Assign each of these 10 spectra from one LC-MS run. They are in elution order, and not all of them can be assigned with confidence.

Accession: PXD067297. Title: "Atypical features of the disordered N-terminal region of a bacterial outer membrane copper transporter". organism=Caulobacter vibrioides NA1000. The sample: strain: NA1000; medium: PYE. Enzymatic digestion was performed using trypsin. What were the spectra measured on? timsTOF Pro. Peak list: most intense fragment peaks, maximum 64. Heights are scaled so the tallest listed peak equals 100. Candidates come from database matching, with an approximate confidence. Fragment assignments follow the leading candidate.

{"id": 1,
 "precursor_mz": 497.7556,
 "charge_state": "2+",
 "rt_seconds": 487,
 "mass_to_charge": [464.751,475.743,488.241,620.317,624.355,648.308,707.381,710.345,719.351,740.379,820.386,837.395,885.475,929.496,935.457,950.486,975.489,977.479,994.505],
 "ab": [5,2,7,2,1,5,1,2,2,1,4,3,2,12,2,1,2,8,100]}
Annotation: [(710.345, "y6"), (648.308, "b5"), (719.351, "b6"), (820.386, "b7"), (620.317, "a5"), (994.505, "precursor")]
Rank 1: RQAYEATR
Match confidence: fairly confident
Calculated mass: 993.4992 Da
Species: Caulobacter vibrioides
Neutral mass: 993.497 Da

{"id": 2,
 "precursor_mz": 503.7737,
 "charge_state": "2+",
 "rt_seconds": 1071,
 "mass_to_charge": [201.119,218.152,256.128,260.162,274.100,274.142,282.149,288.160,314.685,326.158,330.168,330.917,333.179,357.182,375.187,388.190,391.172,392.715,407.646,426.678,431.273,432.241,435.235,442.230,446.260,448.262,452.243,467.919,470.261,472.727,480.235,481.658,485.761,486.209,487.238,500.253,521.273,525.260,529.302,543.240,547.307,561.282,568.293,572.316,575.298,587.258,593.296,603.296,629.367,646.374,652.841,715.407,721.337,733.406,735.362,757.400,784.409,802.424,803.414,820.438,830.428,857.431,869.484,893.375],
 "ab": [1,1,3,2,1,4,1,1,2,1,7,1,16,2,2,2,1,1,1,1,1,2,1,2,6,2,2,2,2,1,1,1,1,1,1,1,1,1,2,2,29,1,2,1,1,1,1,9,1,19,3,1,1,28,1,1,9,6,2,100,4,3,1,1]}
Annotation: [(218.152, "y2"), (333.179, "y3"), (446.260, "y4"), (547.307, "y5"), (646.374, "y6"), (733.406, "y7"), (820.438, "y8"), (274.142, "b3"), (561.282, "b6"), (529.302, "y5-H2O"), (314.685, "y6-H2O 2+"), (715.407, "y7-H2O"), (802.424, "y8-H2O"), (803.414, "y8-NH3"), (256.128, "b3-H2O"), (442.230, "b5-H2O"), (375.187, "internal SSVT")]
Rank 1: SVSSVTIDAK
Match confidence: confident
Calculated mass: 1005.5342 Da
Species: Caulobacter vibrioides
Neutral mass: 1005.533 Da

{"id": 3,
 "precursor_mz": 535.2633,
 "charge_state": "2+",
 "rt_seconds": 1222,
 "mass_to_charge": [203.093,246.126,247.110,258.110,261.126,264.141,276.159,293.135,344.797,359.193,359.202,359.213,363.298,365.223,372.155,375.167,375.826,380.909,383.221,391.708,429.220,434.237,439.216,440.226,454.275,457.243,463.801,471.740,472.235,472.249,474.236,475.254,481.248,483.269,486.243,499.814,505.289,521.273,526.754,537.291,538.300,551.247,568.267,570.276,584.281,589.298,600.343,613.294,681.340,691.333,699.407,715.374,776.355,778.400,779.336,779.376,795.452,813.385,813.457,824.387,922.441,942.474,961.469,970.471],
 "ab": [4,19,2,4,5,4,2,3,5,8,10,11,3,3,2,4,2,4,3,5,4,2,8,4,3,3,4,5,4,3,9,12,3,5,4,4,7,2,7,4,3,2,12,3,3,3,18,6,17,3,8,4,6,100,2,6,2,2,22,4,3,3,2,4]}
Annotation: [(276.159, "y2"), (439.216, "y3"), (568.267, "y4"), (681.340, "y5"), (778.400, "y6"), (372.155, "b3-NH3"), (613.294, "b5-H2O"), (776.355, "b6-H2O"), (526.754, "precursor-NH3 2+")]
Rank 1: QYPIEYEK
Match confidence: confident
Calculated mass: 1068.5128 Da
Species: Caulobacter vibrioides
Neutral mass: 1068.512 Da

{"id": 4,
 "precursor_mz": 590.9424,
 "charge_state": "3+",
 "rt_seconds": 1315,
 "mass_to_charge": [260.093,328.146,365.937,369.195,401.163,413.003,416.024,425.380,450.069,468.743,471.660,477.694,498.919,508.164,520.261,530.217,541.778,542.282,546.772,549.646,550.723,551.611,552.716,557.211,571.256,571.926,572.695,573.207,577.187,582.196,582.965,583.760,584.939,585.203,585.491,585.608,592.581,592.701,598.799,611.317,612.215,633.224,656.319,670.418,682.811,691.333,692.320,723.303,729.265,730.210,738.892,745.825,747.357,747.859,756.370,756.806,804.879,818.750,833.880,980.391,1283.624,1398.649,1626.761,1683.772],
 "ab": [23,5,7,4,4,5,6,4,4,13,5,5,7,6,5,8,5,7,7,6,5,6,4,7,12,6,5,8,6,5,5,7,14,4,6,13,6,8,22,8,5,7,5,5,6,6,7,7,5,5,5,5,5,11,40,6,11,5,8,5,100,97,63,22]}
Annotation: [(541.778, "y9 2+"), (598.799, "y10 2+"), (1283.624, "y11"), (1398.649, "y12"), (756.370, "y13 2+"), (1626.761, "y14"), (1683.772, "y15"), (542.282, "y5-NH3"), (656.319, "y6-NH3"), (747.859, "y13-NH3 2+"), (804.879, "y14-H2O 2+"), (833.880, "y15-NH3 2+"), (584.939, "precursor-H2O 3+"), (401.163, "internal GDLD")]
Rank 1: SGDLDSNFYVNNRGGR
Match confidence: fairly confident
Calculated mass: 1769.8081 Da
Species: Caulobacter vibrioides
Neutral mass: 1769.805 Da

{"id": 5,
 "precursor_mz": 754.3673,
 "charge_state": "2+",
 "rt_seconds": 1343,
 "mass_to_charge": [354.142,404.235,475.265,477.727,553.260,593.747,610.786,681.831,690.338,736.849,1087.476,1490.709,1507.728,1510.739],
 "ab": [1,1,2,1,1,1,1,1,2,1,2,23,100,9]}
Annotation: [(404.235, "y3"), (475.265, "y4"), (690.338, "y13 2+"), (681.831, "y13-NH3 2+"), (354.142, "b4-H2O"), (1087.476, "b11-NH3"), (1507.728, "precursor")]
Rank 1: QGGEEFRASAAWAK
Match confidence: tentative
Neutral mass: 1506.720 Da

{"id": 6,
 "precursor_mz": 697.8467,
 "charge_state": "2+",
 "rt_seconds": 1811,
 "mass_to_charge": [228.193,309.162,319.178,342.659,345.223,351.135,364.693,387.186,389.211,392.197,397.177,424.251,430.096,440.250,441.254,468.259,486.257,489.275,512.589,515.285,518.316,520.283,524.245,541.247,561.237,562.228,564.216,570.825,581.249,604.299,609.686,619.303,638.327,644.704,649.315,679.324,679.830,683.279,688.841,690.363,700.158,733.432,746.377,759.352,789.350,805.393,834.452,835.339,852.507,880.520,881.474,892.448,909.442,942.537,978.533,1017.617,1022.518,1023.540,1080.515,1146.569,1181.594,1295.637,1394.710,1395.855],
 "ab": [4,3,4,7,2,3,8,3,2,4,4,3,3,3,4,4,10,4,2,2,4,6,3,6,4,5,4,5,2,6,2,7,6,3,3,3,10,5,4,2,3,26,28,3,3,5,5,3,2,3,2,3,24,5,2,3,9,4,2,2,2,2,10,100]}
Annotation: [(319.178, "y3"), (489.275, "y5"), (746.377, "y8"), (909.442, "y9"), (1022.518, "y10"), (1295.637, "y13"), (486.257, "b5"), (649.315, "b6"), (364.693, "y8-H2O 2+"), (759.352, "b8-H2O"), (688.841, "precursor-H2O 2+"), (387.186, "internal DGTL")]
Rank 1: VDGTLYGAELGGSR
Match confidence: fairly confident
Calculated mass: 1393.6838 Da
Species: Caulobacter vibrioides
Neutral mass: 1393.679 Da

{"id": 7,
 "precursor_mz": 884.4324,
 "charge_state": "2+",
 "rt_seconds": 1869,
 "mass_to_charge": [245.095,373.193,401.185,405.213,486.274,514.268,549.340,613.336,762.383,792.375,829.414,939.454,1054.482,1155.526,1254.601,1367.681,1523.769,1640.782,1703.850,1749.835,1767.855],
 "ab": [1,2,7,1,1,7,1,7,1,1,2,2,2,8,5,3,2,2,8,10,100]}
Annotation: [(792.375, "y8"), (939.454, "y9"), (1054.482, "y10"), (1155.526, "y11"), (1254.601, "y12"), (1367.681, "y13"), (1523.769, "y15"), (762.383, "y15 2+"), (245.095, "b2"), (401.185, "b4"), (514.268, "b5"), (613.336, "b6"), (829.414, "b8"), (549.340, "b6-CH4SO"), (373.193, "a4"), (486.274, "a5"), (1767.855, "precursor")]
Rank 1: M[Oxidation]PGVLVTDFNQGTTSGK
Match confidence: fairly confident
Calculated mass: 1766.8509 Da
Species: Caulobacter vibrioides
Neutral mass: 1766.850 Da

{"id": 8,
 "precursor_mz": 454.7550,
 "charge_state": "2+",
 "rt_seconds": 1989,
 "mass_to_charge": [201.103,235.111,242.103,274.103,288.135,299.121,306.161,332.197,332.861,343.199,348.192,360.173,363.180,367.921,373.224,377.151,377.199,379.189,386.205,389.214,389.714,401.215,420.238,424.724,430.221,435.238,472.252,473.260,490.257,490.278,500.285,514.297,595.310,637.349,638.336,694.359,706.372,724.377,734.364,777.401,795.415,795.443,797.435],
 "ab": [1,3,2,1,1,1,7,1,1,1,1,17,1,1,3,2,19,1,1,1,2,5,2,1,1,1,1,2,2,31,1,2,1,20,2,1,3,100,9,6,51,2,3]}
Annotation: [(306.161, "y2"), (377.199, "y3"), (490.278, "y4"), (637.349, "y5"), (724.377, "y6"), (795.415, "y7"), (360.173, "y3-NH3"), (473.260, "y4-NH3"), (706.372, "y6-H2O"), (777.401, "y7-H2O"), (389.214, "y7-H2O 2+"), (401.215, "b4-H2O"), (514.297, "b5-H2O"), (332.197, "internal FIA"), (348.192, "internal SFI")]
Rank 1: LASFIAMR
Match confidence: confident
Calculated mass: 907.4950 Da
Species: Caulobacter vibrioides
Neutral mass: 907.495 Da

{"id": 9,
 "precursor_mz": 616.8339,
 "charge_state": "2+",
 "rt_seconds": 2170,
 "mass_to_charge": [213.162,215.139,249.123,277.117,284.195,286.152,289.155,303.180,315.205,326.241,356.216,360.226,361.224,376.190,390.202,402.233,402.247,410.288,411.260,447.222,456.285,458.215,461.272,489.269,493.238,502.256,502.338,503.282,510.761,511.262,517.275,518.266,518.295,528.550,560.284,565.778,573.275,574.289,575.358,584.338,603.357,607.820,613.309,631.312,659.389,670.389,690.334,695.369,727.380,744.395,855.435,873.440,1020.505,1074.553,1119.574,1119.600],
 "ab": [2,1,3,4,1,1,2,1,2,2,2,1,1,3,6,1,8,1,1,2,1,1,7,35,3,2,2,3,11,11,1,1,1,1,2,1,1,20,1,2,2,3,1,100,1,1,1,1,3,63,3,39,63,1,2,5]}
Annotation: [(303.180, "y2"), (402.247, "y3"), (517.275, "y4"), (574.289, "y5"), (631.312, "y6"), (744.395, "y7"), (873.440, "y8"), (1020.505, "y9"), (510.761, "y9 2+"), (1119.574, "y10"), (560.284, "y10 2+"), (213.162, "b2"), (360.226, "b3"), (489.269, "b4"), (659.389, "b6"), (286.152, "y2-NH3"), (613.309, "y6-H2O"), (727.380, "y7-NH3"), (855.435, "y8-H2O"), (584.338, "b5-H2O"), (461.272, "a4"), (607.820, "precursor-H2O 2+"), (249.123, "internal FE-CO"), (277.117, "internal FE"), (390.202, "internal FEI"), (447.222, "internal FEIG"), (511.262, "y9 2+ M+1")]
Rank 1: LVFEIGGDVQR
Match confidence: confident
Calculated mass: 1231.6561 Da
Species: Caulobacter vibrioides
Neutral mass: 1231.653 Da

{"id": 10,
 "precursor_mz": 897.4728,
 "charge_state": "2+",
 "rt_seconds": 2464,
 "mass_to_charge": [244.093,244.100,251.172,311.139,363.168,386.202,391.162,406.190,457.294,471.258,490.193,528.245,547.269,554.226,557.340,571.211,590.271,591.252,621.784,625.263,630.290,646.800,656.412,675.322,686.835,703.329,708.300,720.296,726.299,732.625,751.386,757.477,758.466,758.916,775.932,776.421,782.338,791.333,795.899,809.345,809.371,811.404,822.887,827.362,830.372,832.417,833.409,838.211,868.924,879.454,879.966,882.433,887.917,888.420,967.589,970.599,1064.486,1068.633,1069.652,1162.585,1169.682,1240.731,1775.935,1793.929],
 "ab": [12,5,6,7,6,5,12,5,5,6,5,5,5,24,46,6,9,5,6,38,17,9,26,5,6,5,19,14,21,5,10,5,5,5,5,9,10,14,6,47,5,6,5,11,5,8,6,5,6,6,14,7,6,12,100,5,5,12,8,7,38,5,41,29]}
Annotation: [(557.340, "y5"), (656.412, "y6"), (967.589, "y9"), (1068.633, "y10"), (1169.682, "y11"), (1240.731, "y12"), (775.932, "y14 2+"), (244.093, "b2"), (391.162, "b3"), (554.226, "b4"), (625.263, "b5"), (726.299, "b6"), (827.362, "b7"), (708.300, "b6-H2O"), (809.345, "b7-H2O"), (363.168, "a3"), (311.139, "internal FY")]
Rank 1: DQFYATTPITVTPAIR
Match confidence: confident
Calculated mass: 1792.9359 Da
Species: Caulobacter vibrioides
Neutral mass: 1792.931 Da